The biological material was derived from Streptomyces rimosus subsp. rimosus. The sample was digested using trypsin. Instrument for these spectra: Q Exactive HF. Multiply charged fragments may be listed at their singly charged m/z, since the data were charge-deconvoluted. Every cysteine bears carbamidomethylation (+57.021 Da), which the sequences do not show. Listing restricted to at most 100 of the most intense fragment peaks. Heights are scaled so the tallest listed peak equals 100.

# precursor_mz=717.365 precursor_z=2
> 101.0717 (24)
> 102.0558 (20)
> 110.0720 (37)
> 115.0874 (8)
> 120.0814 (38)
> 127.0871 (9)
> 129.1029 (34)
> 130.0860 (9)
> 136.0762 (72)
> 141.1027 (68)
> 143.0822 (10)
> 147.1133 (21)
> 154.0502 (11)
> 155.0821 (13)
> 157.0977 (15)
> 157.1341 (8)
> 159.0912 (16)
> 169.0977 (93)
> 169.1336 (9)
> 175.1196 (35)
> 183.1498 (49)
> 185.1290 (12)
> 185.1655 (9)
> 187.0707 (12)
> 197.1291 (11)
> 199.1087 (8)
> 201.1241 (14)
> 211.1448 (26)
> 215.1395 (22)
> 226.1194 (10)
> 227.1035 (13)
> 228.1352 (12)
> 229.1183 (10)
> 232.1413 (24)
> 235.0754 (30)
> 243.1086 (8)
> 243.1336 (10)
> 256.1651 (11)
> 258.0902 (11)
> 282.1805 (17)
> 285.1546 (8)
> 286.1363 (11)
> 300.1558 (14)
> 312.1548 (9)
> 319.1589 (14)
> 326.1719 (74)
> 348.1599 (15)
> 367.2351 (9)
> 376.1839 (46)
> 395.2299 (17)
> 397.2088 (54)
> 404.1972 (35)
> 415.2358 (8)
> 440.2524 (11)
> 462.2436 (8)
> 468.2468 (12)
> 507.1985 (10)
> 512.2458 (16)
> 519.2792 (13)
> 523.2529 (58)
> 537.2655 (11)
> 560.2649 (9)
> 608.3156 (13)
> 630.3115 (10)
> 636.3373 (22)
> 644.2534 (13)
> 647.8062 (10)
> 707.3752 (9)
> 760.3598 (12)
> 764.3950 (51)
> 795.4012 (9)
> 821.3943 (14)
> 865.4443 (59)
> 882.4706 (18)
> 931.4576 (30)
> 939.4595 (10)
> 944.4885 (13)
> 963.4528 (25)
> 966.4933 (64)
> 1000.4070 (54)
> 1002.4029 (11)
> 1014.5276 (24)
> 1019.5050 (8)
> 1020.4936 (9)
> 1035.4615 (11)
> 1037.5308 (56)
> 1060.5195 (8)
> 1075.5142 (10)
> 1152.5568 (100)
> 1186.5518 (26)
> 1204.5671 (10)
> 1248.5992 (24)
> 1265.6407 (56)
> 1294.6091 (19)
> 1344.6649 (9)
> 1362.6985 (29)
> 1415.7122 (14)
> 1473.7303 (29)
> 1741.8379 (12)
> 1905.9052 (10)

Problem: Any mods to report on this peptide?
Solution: No, none to report.

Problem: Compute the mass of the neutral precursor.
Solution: Evaluating 2 × (m/z − 1.00728) gives 1432.715 Da.

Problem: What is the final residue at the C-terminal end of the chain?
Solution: K = lysine.

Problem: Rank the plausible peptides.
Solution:
#1 APLDATTGALFGGDK, very high

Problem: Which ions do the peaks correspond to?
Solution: 120.08 immonium F, 129.10 y1-H2O, 130.09 y1-NH3, 141.10 a2, 147.11 y1, 157.13 int AL-CO, 169.10 b2, 183.15 int PL-CO, 185.13 int AL, 187.07 int DA, 201.12 int LD-CO, 211.14 int PL, 229.12 int LD, 282.18 b3, 300.16 int LDA, 319.16 y3, 326.17 int PLD, 376.18 y4, 397.21 b4, 440.25 a5, 468.25 b5, 523.25 y5, 636.34 y6, 707.38 y7, 764.40 y8, 865.44 y9, 966.49 y10, 1020.49 y11-NH3, 1037.53 y11, 1152.56 y12, 1265.64 y13, 1362.70 y14

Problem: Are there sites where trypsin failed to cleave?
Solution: None present.

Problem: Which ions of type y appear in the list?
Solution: y1, y3, y4, y5, y6, y7, y8, y9, y10, y11, y12, y13 and y14.